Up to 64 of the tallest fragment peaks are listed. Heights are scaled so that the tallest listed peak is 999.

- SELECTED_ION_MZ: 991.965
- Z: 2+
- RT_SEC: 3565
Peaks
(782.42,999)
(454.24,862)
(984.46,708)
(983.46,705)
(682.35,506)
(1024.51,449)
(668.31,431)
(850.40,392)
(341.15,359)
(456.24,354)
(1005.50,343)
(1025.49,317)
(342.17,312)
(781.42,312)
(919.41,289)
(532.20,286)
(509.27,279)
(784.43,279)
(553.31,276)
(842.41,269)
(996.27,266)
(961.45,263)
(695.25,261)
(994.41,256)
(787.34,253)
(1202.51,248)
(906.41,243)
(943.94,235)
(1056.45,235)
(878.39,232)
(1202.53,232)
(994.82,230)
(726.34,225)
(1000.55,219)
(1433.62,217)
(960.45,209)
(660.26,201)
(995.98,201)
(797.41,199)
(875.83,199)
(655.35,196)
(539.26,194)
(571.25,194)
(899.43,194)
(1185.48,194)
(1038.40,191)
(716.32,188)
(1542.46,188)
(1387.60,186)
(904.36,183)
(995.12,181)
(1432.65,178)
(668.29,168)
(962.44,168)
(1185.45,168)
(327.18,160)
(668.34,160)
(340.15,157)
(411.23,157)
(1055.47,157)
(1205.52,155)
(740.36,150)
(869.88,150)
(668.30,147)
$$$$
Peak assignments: 668.31 [y5]; 1202.53 [y10]; 850.40 [y15++]; 454.24 [b4]; 553.31 [b5 +V]; 682.35 [b6 +E]; 781.42 [b7 +V]; 1024.51 [b9 +EN]; 787.34 [y6-H2O]; 1055.47 [y9-H2O]; 1056.45 [y9-NH3]; 1185.48 [y10-NH3]; 983.46 [precursor-NH3++]
Plausible peptides:
1. PWGIVEVENPGHC[+57.0215]DFVK | likely

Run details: The protease used was trypsin. Which instrument? timsTOF Pro.